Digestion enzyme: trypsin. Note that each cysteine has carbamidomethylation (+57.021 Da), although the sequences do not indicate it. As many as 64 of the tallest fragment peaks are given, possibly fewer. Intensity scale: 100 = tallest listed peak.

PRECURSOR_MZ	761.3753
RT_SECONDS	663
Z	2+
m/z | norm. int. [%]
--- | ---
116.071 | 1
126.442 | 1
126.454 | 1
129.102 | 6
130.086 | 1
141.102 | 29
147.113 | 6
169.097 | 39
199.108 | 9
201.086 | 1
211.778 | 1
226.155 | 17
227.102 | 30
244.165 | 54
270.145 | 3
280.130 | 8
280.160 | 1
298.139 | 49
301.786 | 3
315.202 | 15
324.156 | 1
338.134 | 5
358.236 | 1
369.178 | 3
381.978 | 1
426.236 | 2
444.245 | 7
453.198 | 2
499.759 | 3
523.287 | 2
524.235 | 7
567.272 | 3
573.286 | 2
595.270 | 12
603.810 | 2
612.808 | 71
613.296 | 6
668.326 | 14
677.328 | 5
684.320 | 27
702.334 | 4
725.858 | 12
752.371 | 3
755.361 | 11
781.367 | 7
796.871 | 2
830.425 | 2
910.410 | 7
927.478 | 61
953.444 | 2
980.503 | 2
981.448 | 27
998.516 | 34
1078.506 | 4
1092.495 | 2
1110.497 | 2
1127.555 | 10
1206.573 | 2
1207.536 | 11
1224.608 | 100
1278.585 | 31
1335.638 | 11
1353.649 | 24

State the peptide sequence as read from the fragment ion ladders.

Precursor neutral mass is 1520.736 Da (m/z 761.3753, charge state 2+).

y series, read from the C-terminus, beginning at water plus a proton (19.018):
y1 147.113: +128.095 = K
y2 244.165: +97.052 = P
y3 315.202: +71.037 = A
y4 444.245: +129.043 = E
y5 573.286: +129.041 = E
y6 702.334: +129.048 = E
y7 830.425: +128.091 = K
y8 927.478: +97.053 = P
y9 998.516: +71.038 = A
y10 1127.555: +129.039 = E
y11 1224.608: +97.053 = P
y12 1353.649: +129.041 = E
From the last y ion up to MH+: 168.09 = a gap, perhaps A + P

b-ion ladder, read starting at the N-terminus, from a single proton (1.007):
b2 169.097: +168.090 = a gap, perhaps A + P
b3 298.139: +129.042 = E
b5 524.235: +226.096 = a gap, perhaps E + P
b6 595.270: +71.035 = A
b 1078.506: +483.236 = a gap of unknown composition
b 1207.536: +129.030 = E
b 1278.585: +71.049 = A
What is left from the last b ion to MH+ less water: 225.15 = a gap, perhaps K + P

Combined: <gap 168.090>EPEAPKEEEAPK. These steps give only the mass of each gap.

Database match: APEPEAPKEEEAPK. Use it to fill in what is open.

168.090 = AP (calculated 168.090)
Calculated mass 1520.736 Da; observed 1520.736 Da.

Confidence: almost certain, 99%
Peak assignments: [(129.102, "y1-H2O"), (130.086, "y1-NH3"), (141.102, "a2"), (147.113, "y1"), (169.097, "b2"), (199.108, "internal PE-CO"), (201.086, "internal EA"), (226.155, "y2-H2O"), (227.102, "internal PE"), (244.165, "y2"), (270.145, "a3"), (280.130, "b3-H2O"), (298.139, "b3"), (315.202, "y3"), (324.156, "internal PEP"), (426.236, "y4-H2O"), (444.245, "y4"), (453.198, "internal PEPE"), (499.759, "y9²⁺"), (523.287, "internal PEAPK"), (524.235, "b5"), (573.286, "y5"), (595.270, "b6"), (612.808, "y11²⁺"), (668.326, "y12-H2O²⁺"), (677.328, "y12²⁺"), (684.320, "y6-H2O"), (702.334, "y6"), (725.858, "y13²⁺"), (752.371, "precursor-H2O²⁺"), (830.425, "y7"), (927.478, "y8"), (980.503, "y9-H2O"), (998.516, "y9"), (1078.506, "b10"), (1127.555, "y10"), (1207.536, "b11"), (1224.608, "y11"), (1278.585, "b12"), (1335.638, "y12-H2O"), (1353.649, "y12")]